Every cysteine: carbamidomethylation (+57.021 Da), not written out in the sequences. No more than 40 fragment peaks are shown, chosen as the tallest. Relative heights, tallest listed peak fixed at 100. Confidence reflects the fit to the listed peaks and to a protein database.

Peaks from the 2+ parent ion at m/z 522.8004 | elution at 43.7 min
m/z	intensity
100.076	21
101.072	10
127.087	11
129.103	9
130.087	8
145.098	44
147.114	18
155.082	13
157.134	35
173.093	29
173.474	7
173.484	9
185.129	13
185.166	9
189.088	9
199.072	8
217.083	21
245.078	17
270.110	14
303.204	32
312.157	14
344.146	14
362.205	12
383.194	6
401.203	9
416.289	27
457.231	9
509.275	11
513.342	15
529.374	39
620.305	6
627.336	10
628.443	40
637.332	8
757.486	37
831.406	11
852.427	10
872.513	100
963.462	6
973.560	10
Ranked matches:
#1 ATDEVLLGVK: almost certain, 99%
Modified residues: none
Elemental formula: C46H81N11O16
Calculated mass: 1043.5863 Da
Bond coverage: 8 of 9
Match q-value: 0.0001
Protein match: Acetyl-coenzyme A carboxylase carboxyl transferase subunits beta/alpha (DVU_2225, Q729X2)
Position in protein: 316-325
Organism: Nitratidesulfovibrio vulgaris
Observed mass: 1043.586 Da
Annotation: 129.10: y1-18, 130.09: y1-17, 145.10: a2, 147.11: y1, 155.08: b2-18, 173.09: b2, 189.09: int(TD-28), 199.07: int(TD-18), 217.08: int(TD), 245.08: int(DE), 270.11: b3-18, 303.20: y3, 344.15: int(DEV), 416.29: y4, 457.23: int(DEVL), 529.37: y5, 628.44: y6, 757.49: y7, 872.51: y8, 973.56: y9
Looks chimeric with: ALDTLAQSQQFSQK (3+), giving 185.13: b2, 362.21: y3, 401.20: b4, 509.28: y4, 637.33: y5, 852.43: y7

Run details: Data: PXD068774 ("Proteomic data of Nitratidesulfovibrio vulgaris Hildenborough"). Source organism: Nitratidesulfovibrio vulgaris str. Hildenborough. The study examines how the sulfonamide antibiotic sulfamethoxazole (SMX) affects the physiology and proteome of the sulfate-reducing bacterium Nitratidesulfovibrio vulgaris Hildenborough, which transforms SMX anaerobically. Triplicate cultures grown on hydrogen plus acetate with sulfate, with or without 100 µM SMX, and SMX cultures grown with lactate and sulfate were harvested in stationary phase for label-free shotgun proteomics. Experimental condition: strain: Hildenborough DSM 644; material: whole cell pellet; treatment: no sulfamethoxazole; dose: 0 µM; medium: hydrogen, acetate, sulfate; time: day 31, late stationary phase; extract: tryptic digest of crude extract. The protein sample was treated with trypsin for digestion. Acquisition details: instrument Orbitrap Fusion, fragmentation HCD.